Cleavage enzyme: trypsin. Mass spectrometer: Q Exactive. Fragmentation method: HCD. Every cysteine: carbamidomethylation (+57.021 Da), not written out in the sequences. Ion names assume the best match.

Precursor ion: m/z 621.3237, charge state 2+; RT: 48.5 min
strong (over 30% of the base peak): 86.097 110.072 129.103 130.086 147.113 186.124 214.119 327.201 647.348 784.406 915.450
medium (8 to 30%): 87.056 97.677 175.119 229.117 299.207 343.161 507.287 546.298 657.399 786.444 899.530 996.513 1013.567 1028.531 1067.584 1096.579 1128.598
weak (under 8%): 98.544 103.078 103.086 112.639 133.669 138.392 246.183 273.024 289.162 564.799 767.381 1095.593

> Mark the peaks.
175.119: y1 +R | 289.162: y2 +N | 546.298: y5 +ASV | 647.348: y6 +T | 784.406: y7 +H | 915.450: y8 +M | 1028.531: y9 +L | 214.119: b2 +NV | 327.201: b3 +L | 767.381: b7 | 87.056: a1 | 186.124: a2 | 299.207: a3 | 86.097: imm. L/I | 110.072: imm. H

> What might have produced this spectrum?
NVLMHTASVNR (0.99)

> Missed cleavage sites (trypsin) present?
It has none.

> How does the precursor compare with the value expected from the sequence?
Expected m/z 621.3246; deviation -1.4 ppm.